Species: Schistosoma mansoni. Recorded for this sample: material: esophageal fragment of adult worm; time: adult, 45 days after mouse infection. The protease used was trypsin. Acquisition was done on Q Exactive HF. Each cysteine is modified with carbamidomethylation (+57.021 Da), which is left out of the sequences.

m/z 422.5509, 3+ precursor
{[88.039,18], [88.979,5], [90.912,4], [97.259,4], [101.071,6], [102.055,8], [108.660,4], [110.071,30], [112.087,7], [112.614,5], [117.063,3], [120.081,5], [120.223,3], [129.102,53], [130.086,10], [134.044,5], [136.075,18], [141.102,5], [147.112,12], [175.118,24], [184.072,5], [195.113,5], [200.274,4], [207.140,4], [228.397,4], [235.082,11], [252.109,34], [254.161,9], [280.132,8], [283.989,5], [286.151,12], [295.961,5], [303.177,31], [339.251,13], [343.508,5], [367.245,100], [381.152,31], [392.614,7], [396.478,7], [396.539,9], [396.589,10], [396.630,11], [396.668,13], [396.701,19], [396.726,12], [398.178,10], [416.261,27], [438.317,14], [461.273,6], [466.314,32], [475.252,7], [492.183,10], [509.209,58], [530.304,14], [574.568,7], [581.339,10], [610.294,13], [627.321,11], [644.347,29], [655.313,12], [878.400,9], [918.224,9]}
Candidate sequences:
#1 NHEQINNLQR	99%
Molecular formula: C51H84N20O18; Calculated mass: 1264.6272 Da; Explained intensity: 39%; Backbone bonds with an ion: 8 of 9; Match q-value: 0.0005; Source protein: peptidylprolyl isomerase (A0A3Q0KHB7); Precursor neutral mass: 1264.631 Da
Assignments: 101.071 -> Q immonium, 102.055 -> E immonium, 110.071 -> H immonium, 112.087 -> R-NH3 immonium, 175.118 -> y1, 235.082 -> b2-NH3, 252.109 -> b2, 286.151 -> y2-NH3, 303.177 -> y2, 381.152 -> b3, 416.261 -> y3, 492.183 -> b4-NH3, 509.209 -> b4, 530.304 -> y4, 627.321 -> y5-NH3, 644.347 -> y5